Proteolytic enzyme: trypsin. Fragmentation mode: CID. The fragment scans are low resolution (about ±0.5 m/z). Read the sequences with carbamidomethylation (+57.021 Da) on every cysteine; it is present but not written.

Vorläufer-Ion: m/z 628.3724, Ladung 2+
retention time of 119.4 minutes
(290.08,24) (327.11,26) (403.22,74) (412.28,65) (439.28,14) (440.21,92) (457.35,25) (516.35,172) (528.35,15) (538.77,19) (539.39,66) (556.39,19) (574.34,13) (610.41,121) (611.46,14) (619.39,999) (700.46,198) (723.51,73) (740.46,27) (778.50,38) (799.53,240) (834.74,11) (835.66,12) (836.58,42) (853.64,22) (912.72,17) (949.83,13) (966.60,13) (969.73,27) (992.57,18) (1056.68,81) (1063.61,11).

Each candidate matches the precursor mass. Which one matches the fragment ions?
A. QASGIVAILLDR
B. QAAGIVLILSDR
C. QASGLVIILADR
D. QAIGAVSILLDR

Best fit: A
Ion matches (b and y): 14 for A, 4 for B, 10 for C and 8 for D.

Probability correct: 0.99
Annotation:
y2 290.08
b4-NH3 327.11
y3 403.22
b5-H2O 439.28
b5-NH3 440.21
b5 457.35
y4 516.35
b6-NH3 539.39
b6 556.39
b7-NH3 610.41
precursor-H2O²⁺ 619.39
y6 700.46
b8-NH3 723.51
b8 740.46
y7 799.53
b9-NH3 836.58
b9 853.64
b10 966.60
y9 969.73
y10 1056.68
b11-H2O 1063.61